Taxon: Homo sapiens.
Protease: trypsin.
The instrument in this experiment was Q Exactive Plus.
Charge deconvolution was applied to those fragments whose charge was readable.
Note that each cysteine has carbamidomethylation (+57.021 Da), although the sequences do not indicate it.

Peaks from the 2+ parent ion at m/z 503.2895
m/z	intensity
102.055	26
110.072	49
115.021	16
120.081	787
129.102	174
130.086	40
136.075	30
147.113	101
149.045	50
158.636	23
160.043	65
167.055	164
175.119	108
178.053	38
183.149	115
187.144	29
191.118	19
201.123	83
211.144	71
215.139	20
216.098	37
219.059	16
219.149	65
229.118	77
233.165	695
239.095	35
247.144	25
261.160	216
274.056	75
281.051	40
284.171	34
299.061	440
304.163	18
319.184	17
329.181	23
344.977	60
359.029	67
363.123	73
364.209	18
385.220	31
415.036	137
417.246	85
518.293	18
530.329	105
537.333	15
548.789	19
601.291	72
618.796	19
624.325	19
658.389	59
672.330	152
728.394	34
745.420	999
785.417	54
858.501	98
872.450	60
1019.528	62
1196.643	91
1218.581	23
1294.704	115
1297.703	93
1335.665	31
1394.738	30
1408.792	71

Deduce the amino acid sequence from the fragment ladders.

Neutral mass 1004.564 Da (precursor m/z 503.2895, 2+).

Here is the y series, read from the C-terminus and starting from water plus a proton (19.018):
y1 175.119: +156.101 = R
y2 304.163: +129.044 = E
y3 417.246: +113.083 = L/I
y4 530.329: +113.083 = L/I
y5 658.389: +128.060 = Q
y6 745.420: +87.031 = S
y7 858.501: +113.081 = L/I
Difference between MH+ and the last y ion: 147.07 = F

Matched peptide: FLSQLLER. Calculated mass: 1004.565 Da. The masses do not tell L from I, so that choice is not read from the ladders.

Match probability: 99%
Annotation: [(102.055, "E immonium"), (120.081, "F immonium"), (175.119, "y1"), (201.123, "int. LS"), (216.098, "int. SQ"), (233.165, "a2"), (261.160, "b2"), (304.163, "y2"), (329.181, "int. LSQ"), (364.209, "y6-H2O²⁺"), (417.246, "y3"), (530.329, "y4"), (658.389, "y5"), (728.394, "y6-NH3"), (745.420, "y6"), (858.501, "y7")]